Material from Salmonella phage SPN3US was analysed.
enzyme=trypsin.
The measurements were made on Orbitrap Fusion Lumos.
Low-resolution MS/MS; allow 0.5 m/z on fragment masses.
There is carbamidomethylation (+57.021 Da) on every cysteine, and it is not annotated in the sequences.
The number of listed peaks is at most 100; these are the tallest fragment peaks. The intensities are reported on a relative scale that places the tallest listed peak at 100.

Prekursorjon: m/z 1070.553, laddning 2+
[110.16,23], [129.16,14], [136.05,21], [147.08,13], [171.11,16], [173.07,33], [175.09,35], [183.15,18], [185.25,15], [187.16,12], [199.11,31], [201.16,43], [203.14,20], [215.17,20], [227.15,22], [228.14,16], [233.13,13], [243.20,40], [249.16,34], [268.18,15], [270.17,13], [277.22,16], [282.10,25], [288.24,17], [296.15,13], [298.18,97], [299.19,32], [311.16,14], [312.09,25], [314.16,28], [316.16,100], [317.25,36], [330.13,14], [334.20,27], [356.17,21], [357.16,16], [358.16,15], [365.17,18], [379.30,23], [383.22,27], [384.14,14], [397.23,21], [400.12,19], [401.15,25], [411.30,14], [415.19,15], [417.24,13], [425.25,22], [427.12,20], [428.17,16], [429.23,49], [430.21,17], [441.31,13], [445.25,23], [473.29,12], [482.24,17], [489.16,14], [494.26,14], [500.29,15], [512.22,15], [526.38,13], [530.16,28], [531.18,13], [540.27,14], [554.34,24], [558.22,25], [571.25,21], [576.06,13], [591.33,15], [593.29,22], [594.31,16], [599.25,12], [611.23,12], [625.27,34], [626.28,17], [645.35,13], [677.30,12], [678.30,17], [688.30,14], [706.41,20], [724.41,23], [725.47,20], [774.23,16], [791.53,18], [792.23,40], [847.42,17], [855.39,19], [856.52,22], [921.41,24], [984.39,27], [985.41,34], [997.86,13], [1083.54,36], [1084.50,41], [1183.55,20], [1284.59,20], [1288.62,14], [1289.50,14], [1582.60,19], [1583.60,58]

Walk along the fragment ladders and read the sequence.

At charge 2+, a precursor m/z of 1070.553 gives a neutral mass of 2139.091 Da.

The y series goes from the C-terminus, and its starting value is water plus a proton (19.018):
y1 175.09: +156.07 = R
y2 312.09: +137.00 = H
y3 425.25: +113.16 = L/I
y4 554.34: +129.09 = E
y5 625.27: +70.93 = A
y6 724.41: +99.14 = V
y7 855.39: +130.98 = M
y8 984.39: +129.00 = E
y9 1083.54: +99.15 = V
Step from the final y ion to the whole peptide (MH+): 1056.56 = a gap, left open

For the b series, read from the N-terminus and start from a proton (1.007):
b2 203.14: +202.13 = a gap that fits A + M, or D + S, or T + T (order open)
b3 316.16: +113.02 = L/I
b4 429.23: +113.07 = L/I
b5 558.22: +128.99 = E

Given the precursor mass, the b ion at 558.22 and the y ion at 1083.54 break bonds that are 499.35 apart: a gap, left open

From these steps alone: <gap 202.13>LLE<gap 499.35>VEMVAELHR. I and L are not distinguished.

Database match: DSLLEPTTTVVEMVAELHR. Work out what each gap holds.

DS accounts for the 202.13 gap (calc. 202.059).
PTTTV accounts for the 499.35 gap (calc. 499.264).
Calculated mass 2139.088 Da; observed 2139.091 Da.

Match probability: 99%
Annotation:
immonium H	110.16
y1	175.09
b2	203.14
b3-H2O	298.18
y2	312.09
b3	316.16
a4	401.15
y3	425.25
b4	429.23
b4 iso1	430.21
a5	530.16
b5-H2O	540.27
y4	554.34
b5	558.22
y5	625.27
y5 iso1	626.28
y6-H2O	706.41
y6	724.41
y14(2+)	792.23
y7	855.39
y15(2+)	856.52
y8	984.39
y9	1083.54